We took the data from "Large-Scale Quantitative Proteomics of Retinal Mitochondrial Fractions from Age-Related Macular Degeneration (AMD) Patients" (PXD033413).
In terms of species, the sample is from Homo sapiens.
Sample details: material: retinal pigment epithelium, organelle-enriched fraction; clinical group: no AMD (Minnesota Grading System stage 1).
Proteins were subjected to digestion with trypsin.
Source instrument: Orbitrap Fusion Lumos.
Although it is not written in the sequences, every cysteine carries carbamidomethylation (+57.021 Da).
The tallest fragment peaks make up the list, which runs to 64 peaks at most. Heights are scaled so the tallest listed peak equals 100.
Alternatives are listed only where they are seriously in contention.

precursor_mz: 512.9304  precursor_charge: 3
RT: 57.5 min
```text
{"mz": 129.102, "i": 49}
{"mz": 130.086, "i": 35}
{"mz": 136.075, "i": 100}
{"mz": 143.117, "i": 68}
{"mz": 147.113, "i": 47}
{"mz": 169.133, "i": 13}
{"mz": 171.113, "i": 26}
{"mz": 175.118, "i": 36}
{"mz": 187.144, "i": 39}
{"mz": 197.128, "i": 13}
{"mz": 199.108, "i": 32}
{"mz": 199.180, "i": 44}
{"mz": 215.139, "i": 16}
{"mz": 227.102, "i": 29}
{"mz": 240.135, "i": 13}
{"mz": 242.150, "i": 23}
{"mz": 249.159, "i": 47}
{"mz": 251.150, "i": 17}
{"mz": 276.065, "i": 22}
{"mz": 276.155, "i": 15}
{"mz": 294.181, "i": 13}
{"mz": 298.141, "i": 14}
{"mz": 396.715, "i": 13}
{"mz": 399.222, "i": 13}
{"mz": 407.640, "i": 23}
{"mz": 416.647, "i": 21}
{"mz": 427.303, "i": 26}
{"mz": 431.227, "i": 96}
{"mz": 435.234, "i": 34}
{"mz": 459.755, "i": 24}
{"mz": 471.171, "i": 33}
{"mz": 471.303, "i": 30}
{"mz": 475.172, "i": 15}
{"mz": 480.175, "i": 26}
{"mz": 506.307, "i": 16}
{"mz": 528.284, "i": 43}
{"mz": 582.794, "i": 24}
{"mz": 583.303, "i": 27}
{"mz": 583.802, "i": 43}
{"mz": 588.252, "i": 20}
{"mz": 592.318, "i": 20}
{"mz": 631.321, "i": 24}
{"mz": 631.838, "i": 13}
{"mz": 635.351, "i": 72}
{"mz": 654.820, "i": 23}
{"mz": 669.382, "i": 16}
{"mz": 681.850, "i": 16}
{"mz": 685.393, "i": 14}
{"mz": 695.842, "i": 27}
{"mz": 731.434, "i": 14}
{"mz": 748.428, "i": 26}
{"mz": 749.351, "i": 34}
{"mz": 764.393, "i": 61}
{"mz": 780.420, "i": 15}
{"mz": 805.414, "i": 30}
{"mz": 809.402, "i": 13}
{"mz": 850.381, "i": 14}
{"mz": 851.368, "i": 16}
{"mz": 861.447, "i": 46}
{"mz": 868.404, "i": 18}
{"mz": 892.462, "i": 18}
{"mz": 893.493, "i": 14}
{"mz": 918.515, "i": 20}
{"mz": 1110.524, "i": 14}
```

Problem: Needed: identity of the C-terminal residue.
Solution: That is lysine (K).

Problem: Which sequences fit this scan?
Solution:
1. [Gln->pyro-Glu]-QEIQHLFREPEK - near certain, 99%

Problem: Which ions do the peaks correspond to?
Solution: {"y1-H2O": 129.10, "y1": 147.11, "y8++": 528.28, "y9-NH3++": 583.80, "y1-NH3": 130.09, "y6": 805.41, "b11++": 695.84, "y9-H2O++": 583.30, "y7++": 459.76, "b10++": 631.32, "b9++": 582.79, "y9++": 592.32, "y7": 918.52, "y2": 276.16}

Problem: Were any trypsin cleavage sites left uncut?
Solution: 1 left uncut: after R8.

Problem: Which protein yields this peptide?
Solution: Dolichyl-diphosphooligosaccharide--protein glycosyltransferase subunit 2 (RPN2, P04844), residues 524 to 535.

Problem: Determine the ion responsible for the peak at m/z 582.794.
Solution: mz=582.794; ion=b9++; description=the first 9 residues (QEIQHLFRE), charge 2+

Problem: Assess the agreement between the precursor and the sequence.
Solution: Computed m/z 512.9317, giving -2.5 ppm error.